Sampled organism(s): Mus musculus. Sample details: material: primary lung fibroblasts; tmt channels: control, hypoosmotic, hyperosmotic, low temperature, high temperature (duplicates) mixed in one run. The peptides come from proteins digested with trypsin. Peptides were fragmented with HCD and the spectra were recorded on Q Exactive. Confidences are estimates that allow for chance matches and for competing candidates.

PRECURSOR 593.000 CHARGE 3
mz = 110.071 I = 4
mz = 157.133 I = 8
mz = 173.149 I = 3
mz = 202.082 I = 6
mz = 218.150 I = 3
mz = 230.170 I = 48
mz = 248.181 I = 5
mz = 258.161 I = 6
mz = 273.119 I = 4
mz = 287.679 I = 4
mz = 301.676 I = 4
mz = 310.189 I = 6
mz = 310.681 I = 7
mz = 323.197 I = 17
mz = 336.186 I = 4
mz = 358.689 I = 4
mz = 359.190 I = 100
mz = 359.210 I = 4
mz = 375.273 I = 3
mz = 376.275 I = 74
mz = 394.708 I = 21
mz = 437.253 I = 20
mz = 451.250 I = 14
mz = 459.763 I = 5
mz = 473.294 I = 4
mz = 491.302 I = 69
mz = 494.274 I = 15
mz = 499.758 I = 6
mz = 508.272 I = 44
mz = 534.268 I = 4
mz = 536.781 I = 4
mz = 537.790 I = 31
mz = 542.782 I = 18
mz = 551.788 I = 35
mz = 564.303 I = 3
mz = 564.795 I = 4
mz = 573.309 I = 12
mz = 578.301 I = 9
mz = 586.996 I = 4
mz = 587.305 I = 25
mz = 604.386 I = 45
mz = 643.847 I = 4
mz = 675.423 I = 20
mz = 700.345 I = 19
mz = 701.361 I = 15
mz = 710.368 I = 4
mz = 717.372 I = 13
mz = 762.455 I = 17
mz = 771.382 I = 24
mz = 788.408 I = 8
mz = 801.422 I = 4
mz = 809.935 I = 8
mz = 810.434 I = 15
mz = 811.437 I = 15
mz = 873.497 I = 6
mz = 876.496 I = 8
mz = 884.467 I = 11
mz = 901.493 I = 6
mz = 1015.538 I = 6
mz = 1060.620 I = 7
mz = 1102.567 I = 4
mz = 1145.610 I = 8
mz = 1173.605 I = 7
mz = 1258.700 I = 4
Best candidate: [+229.1629]-ERSDALNSAIDK[+229.1629]
Confidence: very strong
Mods: a TMT 6/10/11-plex tag on the N-terminus and a TMT 6/10/11-plex tag on K12
Monoisotopic mass: 1775.9783 Da
Share of listed intensity explained: 77%
Cleavages seen: 11 of 11
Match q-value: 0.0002
Protein match: Catenin alpha-1 (Ctnna1, P26231)
Taxon: Mus musculus
Neutral mass: 1775.978 Da
Order taken from the database: none
Assignments: y1 = 376.275, y2 = 491.302, y3 = 604.386, y4 = 675.423, y5 = 762.455, y6 = 876.496, y8 = 1060.620, b1 = 359.210, b2^2+ = 258.161, b3^2+ = 301.676, b4 = 717.372, b4^2+ = 359.190, b5 = 788.408, b5^2+ = 394.708, b6 = 901.493, b6^2+ = 451.250, b7 = 1015.538, b7^2+ = 508.272, b8 = 1102.567, b8^2+ = 551.788, b9 = 1173.605, b9^2+ = 587.305, b10^2+ = 643.847, b11^2+ = 701.361, y2-H2O = 473.294, b4-NH3 = 700.345, b5-NH3 = 771.382, b6-NH3 = 884.467, b7-NH3^2+ = 499.758, b8-H2O^2+ = 542.782, b9-H2O^2+ = 578.301, a6 = 873.497, a9 = 1145.610, p-H2O^3+ = 586.996, internal NS = 202.082, internal NSA = 273.119, cleaved tag = 230.170